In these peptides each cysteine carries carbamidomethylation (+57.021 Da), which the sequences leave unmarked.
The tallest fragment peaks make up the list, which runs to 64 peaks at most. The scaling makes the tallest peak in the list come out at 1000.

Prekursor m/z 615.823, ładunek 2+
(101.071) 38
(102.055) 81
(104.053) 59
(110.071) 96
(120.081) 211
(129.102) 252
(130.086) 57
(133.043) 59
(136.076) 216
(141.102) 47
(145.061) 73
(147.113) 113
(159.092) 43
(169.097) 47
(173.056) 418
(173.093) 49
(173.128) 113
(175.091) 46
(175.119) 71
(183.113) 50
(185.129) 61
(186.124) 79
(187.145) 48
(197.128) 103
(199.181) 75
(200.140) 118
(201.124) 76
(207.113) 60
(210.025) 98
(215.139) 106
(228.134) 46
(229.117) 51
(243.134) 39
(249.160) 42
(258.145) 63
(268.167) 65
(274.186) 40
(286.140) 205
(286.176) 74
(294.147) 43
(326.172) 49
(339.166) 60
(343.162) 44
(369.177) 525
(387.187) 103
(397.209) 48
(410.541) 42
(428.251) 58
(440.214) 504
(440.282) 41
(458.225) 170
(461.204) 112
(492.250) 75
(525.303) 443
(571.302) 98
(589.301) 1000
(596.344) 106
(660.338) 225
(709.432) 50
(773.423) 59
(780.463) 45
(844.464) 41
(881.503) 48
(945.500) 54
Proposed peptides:
1. (+43.01)-EITALAPPTM(+15.99)K (fairly high, 90%)
Formula: C53H91N13O18S; Monoisotopic mass: 1229.6326 Da; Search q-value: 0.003; Precursor neutral mass: 1229.631 Da
Assignments:
102.055: Imm-E
104.053: Imm-M
129.102: y1-H2O+
130.086: y1-NH3+
141.102: int AP-CO
145.061: a1+
147.113: y1+
169.097: int AP
173.056: b1+
173.093: int TA
185.129: int AL
187.145: int IT-CO
197.128: int IT-H2O
215.139: int IT
258.145: a2+
268.167: int ITA-H2O
286.140: b2+
286.176: int ITA
294.147: y2+
369.177: b3-H2O+
387.187: b3+
428.251: y4-CH4SO+
440.214: b4-H2O+
458.225: b4+
492.250: y4+
525.303: y5-CH4SO+
589.301: y5+
596.344: y6-CH4SO+
660.338: y6+
773.423: y7+
780.463: y8-CH4SO+
844.464: y8+
881.503: y9-CH4SO+
945.500: y9+

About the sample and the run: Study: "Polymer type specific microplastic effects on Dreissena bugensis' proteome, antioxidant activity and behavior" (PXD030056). Species of origin: Dreissena rostriformis bugensis. Experimental condition: material: digestive gland. enzyme=trypsin. Measured on Q Exactive HF-X.